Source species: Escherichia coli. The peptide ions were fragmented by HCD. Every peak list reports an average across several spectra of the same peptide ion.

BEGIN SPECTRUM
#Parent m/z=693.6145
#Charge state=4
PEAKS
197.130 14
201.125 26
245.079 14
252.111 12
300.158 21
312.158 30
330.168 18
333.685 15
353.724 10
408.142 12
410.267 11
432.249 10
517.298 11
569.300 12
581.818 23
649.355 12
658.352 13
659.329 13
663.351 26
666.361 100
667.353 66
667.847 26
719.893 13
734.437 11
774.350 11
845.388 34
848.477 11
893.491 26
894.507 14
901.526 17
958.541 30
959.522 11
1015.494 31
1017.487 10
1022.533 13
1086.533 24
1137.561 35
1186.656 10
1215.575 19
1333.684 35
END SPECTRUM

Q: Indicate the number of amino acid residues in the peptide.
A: Peptide length = 25 residues.

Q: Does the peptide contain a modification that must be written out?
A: No, nothing to report.

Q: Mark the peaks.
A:
- y4, 432.25
- y6, 666.36
- y6²⁺, 333.69
- y9, 893.49
- y10, 1022.53
- y11, 1137.56
- y13, 1333.68
- b2, 252.11
- b6, 734.44
- b9²⁺, 517.30
- b10²⁺, 581.82
- b11²⁺, 663.35
- b12²⁺, 719.89
- b8-NH3, 901.53
- int PV, 197.13
- int DE, 245.08
- int LAD, 300.16
- int PVD, 312.16
- int DEY, 408.14
- y6 isotope, 667.35
- y9 isotope, 894.51

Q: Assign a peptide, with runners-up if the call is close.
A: NHKLQILADEYLPVDEGGIPHDGLK
Assignment confidence: very high, 99%

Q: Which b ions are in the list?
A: b2, b6, b9, b10, b11 and b12.

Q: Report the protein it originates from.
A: Aldose 1-epimerase (galM, P0A9C3), residues 189 to 213.

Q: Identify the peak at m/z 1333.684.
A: That's y13 at m/z 1333.684, in other words the last 13 residues (PVDEGGIPHDGLK), charge 1+.

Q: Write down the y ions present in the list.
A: y4, y6, y9, y10, y11 and y13.